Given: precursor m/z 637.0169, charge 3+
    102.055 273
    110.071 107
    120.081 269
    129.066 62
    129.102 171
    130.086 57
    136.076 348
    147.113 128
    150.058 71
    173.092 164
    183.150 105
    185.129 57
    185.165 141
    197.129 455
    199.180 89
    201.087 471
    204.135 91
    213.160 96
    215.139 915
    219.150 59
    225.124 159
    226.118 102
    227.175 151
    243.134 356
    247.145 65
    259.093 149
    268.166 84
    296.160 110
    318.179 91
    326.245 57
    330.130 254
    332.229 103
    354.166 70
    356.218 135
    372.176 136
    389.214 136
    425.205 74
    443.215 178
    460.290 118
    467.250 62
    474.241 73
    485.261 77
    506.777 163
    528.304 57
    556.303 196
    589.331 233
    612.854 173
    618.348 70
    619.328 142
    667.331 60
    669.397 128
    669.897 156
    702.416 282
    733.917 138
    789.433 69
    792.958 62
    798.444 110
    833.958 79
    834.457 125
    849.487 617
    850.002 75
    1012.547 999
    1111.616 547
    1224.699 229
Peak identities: y1 at 147.113 | y3 at 332.229 | y4 at 460.290 | y5 at 589.331 | y6 at 702.416 | y7 at 849.487 | y8 at 1012.547 | y8(2+) at 506.777 | y9 at 1111.616 | y10 at 1224.699 | y10(2+) at 612.854 | y11(2+) at 669.397 | y12(2+) at 733.917 | y13(2+) at 798.444 | y14(2+) at 833.958 | b2 at 243.134 | b4 at 443.215 | y1-H2O at 129.102 | y1-NH3 at 130.086 | y13-H2O(2+) at 789.433 | b2-H2O at 225.124 | b3-H2O at 296.160 | b4-H2O at 425.205 | b6-H2O at 667.331 | a1 at 102.055 | a2 at 215.139 | int. AE-CO at 173.092 | int. LA at 185.129 | int. LV-CO at 185.165 | int. LL-CO at 199.180 | int. AE at 201.087 | int. LV at 213.160 | int. LL at 227.175 | int. EE at 259.093 | int. LLV at 326.245 | int. AEE at 330.130 | int. EEL-H2O at 354.166 | int. ELL at 356.218 | int. EEL at 372.176 | int. EELL at 485.261 | F immonium at 120.081 | Y immonium at 136.076 | y11(2+) isotope at 669.897 | y14(2+) isotope at 834.457
First choice: ELAEELLVYFIEQGKK (99%)
Molecular formula: C89H141N19O27; Calculated mass: 1908.0244 Da; Precursor error: +2.3 ppm; Matched intensity: 81%; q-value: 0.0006; Observed mass: 1908.029 Da

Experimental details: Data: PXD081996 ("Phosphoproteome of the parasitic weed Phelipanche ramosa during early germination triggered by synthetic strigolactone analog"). Sample conditions: organism: Phelipanche ramosa; material: seeds. Proteins were subjected to digestion with trypsin. Acquisition: HCD on Orbitrap Exploris 240.